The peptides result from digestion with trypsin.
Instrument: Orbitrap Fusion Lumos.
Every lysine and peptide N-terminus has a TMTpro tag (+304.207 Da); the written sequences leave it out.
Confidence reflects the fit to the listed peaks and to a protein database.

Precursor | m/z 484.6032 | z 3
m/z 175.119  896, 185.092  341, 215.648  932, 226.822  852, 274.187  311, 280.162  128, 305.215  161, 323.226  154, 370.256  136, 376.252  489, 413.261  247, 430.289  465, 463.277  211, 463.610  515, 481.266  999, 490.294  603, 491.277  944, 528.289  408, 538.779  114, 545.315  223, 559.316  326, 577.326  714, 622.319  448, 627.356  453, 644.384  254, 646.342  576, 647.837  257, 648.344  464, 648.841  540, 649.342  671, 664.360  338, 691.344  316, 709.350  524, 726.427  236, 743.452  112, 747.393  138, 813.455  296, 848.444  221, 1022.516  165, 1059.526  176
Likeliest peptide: ADMSVVDVRR
Match probability: 99%
Other contenders: none found
Precursor error: -0.6 ppm; Bond coverage: 8 of 9; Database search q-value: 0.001; Source protein: Uncharacterized protein (Bd3269, Q6MI98); Species: Bdellovibrio bacteriovorus; Precursor neutral mass: 1450.788 Da
Annotated peaks: 175.12 = y1, 215.65 = y3++, 305.22 = cleaved tag, 376.25 = b1, 413.26 = y3-NH3, 430.29 = y3, 481.27 = y8++, 491.28 = b2, 528.29 = y4-NH3, 538.78 = y9++, 545.32 = y4, 622.32 = b3, 627.36 = y5-NH3, 644.38 = y5, 691.34 = b4-H2O, 709.35 = b4, 726.43 = y6-NH3, 743.45 = y6, 813.46 = y7-NH3, 1022.52 = b7, 1059.53 = y9-NH3